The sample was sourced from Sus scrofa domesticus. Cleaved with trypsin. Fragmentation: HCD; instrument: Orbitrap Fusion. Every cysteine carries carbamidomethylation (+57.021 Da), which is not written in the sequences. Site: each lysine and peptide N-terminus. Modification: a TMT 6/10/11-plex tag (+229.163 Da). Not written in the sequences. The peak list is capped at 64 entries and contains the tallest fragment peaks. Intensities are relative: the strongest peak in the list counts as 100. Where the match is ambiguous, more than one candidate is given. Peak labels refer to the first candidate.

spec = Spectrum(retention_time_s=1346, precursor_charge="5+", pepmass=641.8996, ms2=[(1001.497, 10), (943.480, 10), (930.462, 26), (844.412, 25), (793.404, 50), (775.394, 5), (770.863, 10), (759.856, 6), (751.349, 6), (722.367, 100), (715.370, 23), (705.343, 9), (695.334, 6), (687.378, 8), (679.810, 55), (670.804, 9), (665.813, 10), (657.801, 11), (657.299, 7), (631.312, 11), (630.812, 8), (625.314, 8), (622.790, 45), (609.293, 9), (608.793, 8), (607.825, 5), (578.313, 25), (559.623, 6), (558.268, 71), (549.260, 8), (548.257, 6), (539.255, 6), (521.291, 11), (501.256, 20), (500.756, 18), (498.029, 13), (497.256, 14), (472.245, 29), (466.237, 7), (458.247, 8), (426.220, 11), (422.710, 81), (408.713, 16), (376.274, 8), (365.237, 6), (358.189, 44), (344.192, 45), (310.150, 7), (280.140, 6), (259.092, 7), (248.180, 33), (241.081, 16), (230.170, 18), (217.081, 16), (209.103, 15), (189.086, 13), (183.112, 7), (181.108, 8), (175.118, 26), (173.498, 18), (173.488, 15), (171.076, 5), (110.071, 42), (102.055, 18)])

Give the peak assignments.
* 175.12 = y1
* 426.22 = y4
* 497.26 = y5
* 625.31 = y6
* 722.37 = y7
* 793.40 = y8
* 930.46 = y9
* 1001.50 = y10
* 501.26 = y10 2+
* 630.81 = y13 2+
* 695.33 = y14 2+
* 759.86 = y15 2+
* 521.29 = b2
* 578.31 = b3
* 715.37 = b4
* 358.19 = b4 2+
* 844.41 = b5
* 422.71 = b5 2+
* 943.48 = b6
* 472.25 = b6 2+
* 500.76 = b7 2+
* 558.27 = b8 2+
* 622.79 = b9 2+
* 679.81 = b10 2+
* 705.34 = y7-NH3
* 549.26 = b8-H2O 2+
* 670.80 = b10-H2O 2+
* 770.86 = b12-H2O 2+
* 365.24 = a1
* 687.38 = a4
* 181.11 = AH-CO internal
* 189.09 = SE-CO internal
* 209.10 = AH internal
* 217.08 = SE internal
* 241.08 = EE-H2O internal
* 259.09 = EE internal
* 280.14 = AHA internal
* 310.15 = TAH internal
* 548.26 = PQAGGH internal
* 102.06 = immonium E
* 110.07 = immonium H
* 230.17 = intact tag
* 631.31 = y13 2+ iso1

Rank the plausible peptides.
YQGHEVGDENISEEEGTTAHAPQAGGHR
Probability: 0.99

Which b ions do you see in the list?
b2, b3, b4, b5, b6, b7, b8, b9 and b10.

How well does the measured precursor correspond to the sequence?
The theoretical value, m/z 641.9005, yields a relative error of -1.3 ppm.

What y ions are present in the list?
y1, y4, y5, y6, y7, y8, y9, y10, y13, y14 and y15.

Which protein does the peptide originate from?
Histidine rich calcium binding protein (HRC, A0A8D0TWF8), residues 107 to 134; the same sequence is also encoded elsewhere (other genes: 1).